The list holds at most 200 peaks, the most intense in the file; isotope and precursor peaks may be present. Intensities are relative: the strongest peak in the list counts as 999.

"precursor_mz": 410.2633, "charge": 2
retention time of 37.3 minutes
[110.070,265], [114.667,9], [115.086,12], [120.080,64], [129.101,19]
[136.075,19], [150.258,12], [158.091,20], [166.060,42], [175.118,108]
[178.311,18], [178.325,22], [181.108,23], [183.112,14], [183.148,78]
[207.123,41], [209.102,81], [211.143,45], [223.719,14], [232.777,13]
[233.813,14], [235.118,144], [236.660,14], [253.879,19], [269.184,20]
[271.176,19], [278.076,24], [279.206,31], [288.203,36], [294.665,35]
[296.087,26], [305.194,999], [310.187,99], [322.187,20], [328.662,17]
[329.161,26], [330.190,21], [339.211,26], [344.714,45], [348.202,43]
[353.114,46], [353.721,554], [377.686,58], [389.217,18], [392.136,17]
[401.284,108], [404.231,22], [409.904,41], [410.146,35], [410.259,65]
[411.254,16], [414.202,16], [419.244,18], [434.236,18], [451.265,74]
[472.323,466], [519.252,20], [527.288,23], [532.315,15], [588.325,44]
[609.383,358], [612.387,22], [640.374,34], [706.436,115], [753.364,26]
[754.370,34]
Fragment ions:
- y(5)++, 305.194
- y(6)++, 353.721
- y(4), 472.323
- y(5), 609.383
- immonium H, 110.070
- PH internal, 235.118
- y(6), 706.436
- y(3), 401.284
- y(1), 175.118
- HA internal, 209.102
- a(2), 183.148
- b(2), 211.143
- b(3), 348.202
- PH-CO internal, 207.123
- y(2), 288.203
- HA-CO internal, 181.108
- b(3)-H2O, 330.190
- y(1)-NH3, 158.091
- HAI internal, 322.187
- y(2)-NH3, 271.176
- b(4), 419.244
First choice: LPHAILR
Reliability: 0.98
Formula: C38H66N12O8
Explained intensity: 73%
Measured neutral mass: 818.512 Da

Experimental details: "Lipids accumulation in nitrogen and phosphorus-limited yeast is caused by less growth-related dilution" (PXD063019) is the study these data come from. The study's record names Yarrowia lipolytica and Rhodotorula toruloides. Recorded for this sample: strain: IFO0880; material: cells; method: label-free data-dependent acquisition, Orbitrap Fusion Lumos. Protease used: trypsin. Spectra were acquired by HCD fragmentation.